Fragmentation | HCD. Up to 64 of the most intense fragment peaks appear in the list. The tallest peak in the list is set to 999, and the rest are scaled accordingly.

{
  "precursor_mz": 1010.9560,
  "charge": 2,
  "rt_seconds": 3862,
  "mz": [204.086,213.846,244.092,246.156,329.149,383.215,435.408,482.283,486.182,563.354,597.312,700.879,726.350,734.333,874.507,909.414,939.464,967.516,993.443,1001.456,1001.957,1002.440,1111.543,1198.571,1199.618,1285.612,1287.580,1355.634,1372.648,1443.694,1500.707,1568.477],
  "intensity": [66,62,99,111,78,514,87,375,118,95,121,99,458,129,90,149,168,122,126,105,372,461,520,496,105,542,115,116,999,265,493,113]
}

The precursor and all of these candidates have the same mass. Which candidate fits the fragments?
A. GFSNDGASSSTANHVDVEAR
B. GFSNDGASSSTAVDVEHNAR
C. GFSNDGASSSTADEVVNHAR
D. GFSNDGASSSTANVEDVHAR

D = GFSNDGASSSTANVEDVHAR. Looking at matched b and y ions, we get 8 for A, 8 for B, 9 for C and 12 for D.

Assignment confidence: 0.99
Fragment ions: 244.09 = internal-DGA, 246.16 = y2, 383.22 = y3, 482.28 = y4, 597.31 = y5, 726.35 = y6, 939.46 = y8, 1001.96 = precursor-H2O^2+, 1002.44 = precursor-NH3^2+, 1111.54 = y10, 1198.57 = y11, 1285.61 = y12, 1355.63 = y13-NH3, 1372.65 = y13, 1443.69 = y14, 1500.71 = y15